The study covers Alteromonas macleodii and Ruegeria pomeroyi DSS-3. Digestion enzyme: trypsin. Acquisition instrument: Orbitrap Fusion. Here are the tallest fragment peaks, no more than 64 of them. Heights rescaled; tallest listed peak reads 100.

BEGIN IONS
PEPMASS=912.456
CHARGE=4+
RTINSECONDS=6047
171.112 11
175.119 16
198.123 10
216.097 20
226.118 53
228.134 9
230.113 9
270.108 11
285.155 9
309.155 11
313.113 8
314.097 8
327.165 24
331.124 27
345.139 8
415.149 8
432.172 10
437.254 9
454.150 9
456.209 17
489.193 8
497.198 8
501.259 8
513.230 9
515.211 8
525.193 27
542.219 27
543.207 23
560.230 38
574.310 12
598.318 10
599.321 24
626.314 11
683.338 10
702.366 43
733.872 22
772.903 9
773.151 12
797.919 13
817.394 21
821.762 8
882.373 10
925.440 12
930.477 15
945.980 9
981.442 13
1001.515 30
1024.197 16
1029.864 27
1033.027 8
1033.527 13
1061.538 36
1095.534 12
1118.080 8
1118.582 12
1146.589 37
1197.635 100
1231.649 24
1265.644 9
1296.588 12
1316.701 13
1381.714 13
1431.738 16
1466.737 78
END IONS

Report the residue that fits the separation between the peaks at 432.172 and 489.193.
With a residue mass of 57.021, glycine (G) matches the gap of 57.021.

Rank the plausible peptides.
TNDTGAPQTEGLGLGLGGENGLKPGDPVALDQHYVR [99%]

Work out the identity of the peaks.
ion	m/z
y1+	175.119
y3+	437.254
y4+	574.310
y5+	702.366
y6+	817.394
y7+	930.477
y8+	1001.515
y8++	501.259
y10+	1197.635
y10++	599.321
y13+	1466.737
y13++	733.872
y14++	797.919
y19++	1033.027
y20++	1061.538
y21++	1118.080
y22++	1146.589
y24++	1231.649
y26++	1316.701
y28++	1431.738
y30+++	1029.864
b2+	216.097
b3+	331.124
b4+	432.172
b5+	489.193
b6+	560.230
b3-H2O+	313.113
b3-NH3+	314.097
b4-NH3+	415.149
b6-H2O+	542.219
b6-NH3+	543.207
int(GL)	171.112
int(PQ-CO)	198.123
int(PQ)	226.118
int(GLG)	228.134
int(QT)	230.113
int(PGD)	270.108
int(NGL)	285.155
int(PQT-H2O)	309.155
int(PQT)	327.165
int(DTGA)	345.139
int(PQTE)	456.209
int(PQTEG)	513.230
int(PQTEGL)	626.314
y19++ isotope	1033.527
y21++ isotope	1118.582

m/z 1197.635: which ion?
The ion y10+ gives the peak at m/z 1197.635; it corresponds to the last 10 residues (PVALDQHYVR), charge 1+.

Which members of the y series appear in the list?
y1, y3, y4, y5, y6, y7, y8, y10, y13, y14, y19, y20, y21, y22, y24, y26, y28 and y30.

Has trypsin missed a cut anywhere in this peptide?
No missed cleavages.